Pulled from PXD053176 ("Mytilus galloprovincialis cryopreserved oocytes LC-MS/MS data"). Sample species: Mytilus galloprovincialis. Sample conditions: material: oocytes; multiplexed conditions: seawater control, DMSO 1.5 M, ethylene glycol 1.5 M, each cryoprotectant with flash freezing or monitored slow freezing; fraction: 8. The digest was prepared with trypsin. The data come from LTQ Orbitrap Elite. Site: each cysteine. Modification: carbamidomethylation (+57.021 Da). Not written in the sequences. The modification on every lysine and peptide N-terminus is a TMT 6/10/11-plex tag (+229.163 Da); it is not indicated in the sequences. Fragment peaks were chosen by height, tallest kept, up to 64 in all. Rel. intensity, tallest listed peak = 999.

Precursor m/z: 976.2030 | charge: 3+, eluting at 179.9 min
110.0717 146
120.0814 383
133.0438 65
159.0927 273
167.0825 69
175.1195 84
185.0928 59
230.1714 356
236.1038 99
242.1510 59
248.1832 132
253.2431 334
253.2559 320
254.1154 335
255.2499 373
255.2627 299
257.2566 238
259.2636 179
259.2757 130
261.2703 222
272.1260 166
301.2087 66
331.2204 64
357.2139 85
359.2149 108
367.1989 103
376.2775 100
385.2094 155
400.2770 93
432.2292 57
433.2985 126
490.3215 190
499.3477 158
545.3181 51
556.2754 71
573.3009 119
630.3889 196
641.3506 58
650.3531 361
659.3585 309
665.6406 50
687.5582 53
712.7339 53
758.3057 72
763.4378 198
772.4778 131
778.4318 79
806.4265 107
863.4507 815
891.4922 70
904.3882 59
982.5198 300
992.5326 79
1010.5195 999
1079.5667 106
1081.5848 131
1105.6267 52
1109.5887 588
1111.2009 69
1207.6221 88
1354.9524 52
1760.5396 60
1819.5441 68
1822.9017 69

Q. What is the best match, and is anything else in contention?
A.
  EVSNFGFVPSSLIIQSTQICGGK (99%)

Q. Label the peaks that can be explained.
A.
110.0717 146 ?
120.0814 383 imm F
133.0438 65 imm C(cam)
159.0927 273 ?
167.0825 69 internal PS-H2O
175.1195 84 ?
185.0928 59 internal PS
230.1714 356 cleaved tag
236.1038 99 ?
242.1510 59 internal IQ
248.1832 132 ?
253.2431 334 ?
253.2559 320 ?
254.1154 335 internal PSS-H2O
255.2499 373 ?
255.2627 299 ?
257.2566 238 ?
259.2636 179 ?
259.2757 130 ?
261.2703 222 ?
272.1260 166 internal PSS
301.2087 66 ?
331.2204 64 a1
357.2139 85 ?
359.2149 108 b1
367.1989 103 ?
376.2775 100 y1
385.2094 155 internal PSSL
400.2770 93 ?
432.2292 57 ?
433.2985 126 y2
490.3215 190 y3
499.3477 158 ?
545.3181 51 b3
556.2754 71 ?
573.3009 119 ?
630.3889 196 ?
641.3506 58 b4-H2O
650.3531 361 y4
659.3585 309 b4
665.6406 50 ?
687.5582 53 ?
712.7339 53 ?
758.3057 72 ?
763.4378 198 y5
772.4778 131 ?
778.4318 79 a5
806.4265 107 b5
863.4507 815 b6
891.4922 70 y6
904.3882 59 ?
982.5198 300 a7
992.5326 79 ?
1010.5195 999 b7
1079.5667 106 ?
1081.5848 131 ?
1105.6267 52 ?
1109.5887 588 b8
1111.2009 69 ?
1207.6221 88 ?
1354.9524 52 ?
1760.5396 60 ?
1819.5441 68 ?
1822.9017 69 ?

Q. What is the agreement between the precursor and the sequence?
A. Calculated m/z 976.1965 implies an error of +6.7 ppm.

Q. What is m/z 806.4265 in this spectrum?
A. Ion b5 is the peak at m/z 806.4265: the first 5 residues (EVSNF), charge 1+.

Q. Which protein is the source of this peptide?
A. C-type lectin domain-containing protein (MGAL_10B088056, A0A8B6CS95), residues 935 to 957.

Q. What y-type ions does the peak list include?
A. y1, y2, y3, y4, y5 and y6.